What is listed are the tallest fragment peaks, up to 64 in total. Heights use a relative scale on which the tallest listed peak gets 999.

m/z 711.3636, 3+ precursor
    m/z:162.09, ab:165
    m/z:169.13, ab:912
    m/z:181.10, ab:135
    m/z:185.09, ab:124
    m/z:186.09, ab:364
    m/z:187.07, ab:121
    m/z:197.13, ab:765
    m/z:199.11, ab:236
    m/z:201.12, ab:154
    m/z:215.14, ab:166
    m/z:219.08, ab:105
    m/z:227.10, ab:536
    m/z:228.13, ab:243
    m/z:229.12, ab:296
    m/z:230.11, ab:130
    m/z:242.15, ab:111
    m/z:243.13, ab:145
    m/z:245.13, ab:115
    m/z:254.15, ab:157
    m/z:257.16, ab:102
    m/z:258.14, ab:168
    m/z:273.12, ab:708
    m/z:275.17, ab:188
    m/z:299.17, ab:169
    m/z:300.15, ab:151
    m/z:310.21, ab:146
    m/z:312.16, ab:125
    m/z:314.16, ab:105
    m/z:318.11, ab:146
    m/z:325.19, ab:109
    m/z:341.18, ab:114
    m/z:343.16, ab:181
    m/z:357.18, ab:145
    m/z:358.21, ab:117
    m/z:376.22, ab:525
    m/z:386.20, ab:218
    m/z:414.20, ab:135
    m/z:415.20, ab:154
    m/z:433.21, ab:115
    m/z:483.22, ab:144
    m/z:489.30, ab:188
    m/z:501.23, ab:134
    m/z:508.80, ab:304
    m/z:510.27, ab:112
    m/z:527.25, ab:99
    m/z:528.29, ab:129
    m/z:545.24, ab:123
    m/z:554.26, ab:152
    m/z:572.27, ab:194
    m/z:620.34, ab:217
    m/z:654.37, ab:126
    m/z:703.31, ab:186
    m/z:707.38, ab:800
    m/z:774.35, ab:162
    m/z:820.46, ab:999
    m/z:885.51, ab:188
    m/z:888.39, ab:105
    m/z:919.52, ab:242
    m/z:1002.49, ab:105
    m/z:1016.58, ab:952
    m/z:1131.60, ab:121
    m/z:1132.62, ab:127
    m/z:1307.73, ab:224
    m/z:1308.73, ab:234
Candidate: SGQIDAMANLDPVISMLTQK
Posterior probability: 0.99
Mods: none
Explained intensity: 78%
Bonds covered: 16 of 19
Measured neutral mass: 2131.069 Da
Order taken from the database: S1-Q3, Q19-K20
Matched peaks:
820.46  y7
1016.58  y9
169.13  PV-28 internal
707.38  y6
197.13  PV internal
273.12  b3
376.22  y3
186.09  GQ internal
508.80  y9^2
229.12  ID internal
228.13  NL internal
919.52  y8
386.20  b4
620.34  y5
572.27  b6
275.17  y2
489.30  y4
703.31  b7
343.16  NLD internal
299.17  GQI internal
258.14  y2-17
215.14  LT internal
774.35  b8
201.12  IS internal
554.26  b6-18
300.15  IDA internal
318.11  DAM internal
310.21  PVI internal
357.18  QID internal
483.22  b5-18
414.20  GQID internal
501.23  b5
230.11  TQ internal
528.29  PVISM internal
312.16  DPV internal
1131.60  y10
187.07  DA internal
358.21  y3-18
433.21  SMLT internal
245.13  a3
242.15  QI internal
888.39  b9
219.08  SM internal
257.16  y2-18

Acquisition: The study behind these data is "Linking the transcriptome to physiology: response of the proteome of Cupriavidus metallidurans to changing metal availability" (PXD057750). Source organism: Cupriavidus metallidurans CH34. Sample conditions: medium: Tris-buffered mineral salt medium with sodium gluconate. Cleaved with trypsin. Acquired on Orbitrap Exploris 480 with HCD.